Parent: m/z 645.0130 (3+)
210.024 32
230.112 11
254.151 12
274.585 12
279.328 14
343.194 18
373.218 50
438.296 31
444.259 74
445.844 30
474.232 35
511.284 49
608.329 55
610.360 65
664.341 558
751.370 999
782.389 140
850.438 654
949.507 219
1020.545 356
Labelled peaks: 373.218 = y3 | 444.259 = y4 | 664.341 = y6 | 751.370 = y7 | 850.438 = y8 | 949.507 = y9 | 1020.545 = y10 | 343.194 = b4 | 474.232 = b5 | 254.151 = b3-H2O | 782.389 = b9-H2O | 230.112 = internal SAA | 511.284 = internal PGATLA
ID: LSAAMPGATLAVVSGYAPTR (0.90)
PTMs: none | Elemental formula: C85H141N23O26S | Share of listed intensity explained: 93% | Protein: Xaa-Pro aminopeptidase (pepP1, A0AAI8ZGV3) | Position in protein: 69-88 | Species: Clavibacter nebraskensis | Measured neutral mass: 1932.017 Da

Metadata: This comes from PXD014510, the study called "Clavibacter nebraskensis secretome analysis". The sample was prepared from Clavibacter nebraskensis NCPPB 2581. Conditions of this sample: material: bacterial secretome; strain: DOAB232 (weakly aggressive); medium: tomato xylem sap (non-host). Peptides were produced with trypsin as the protease. The spectra were recorded on Q Exactive.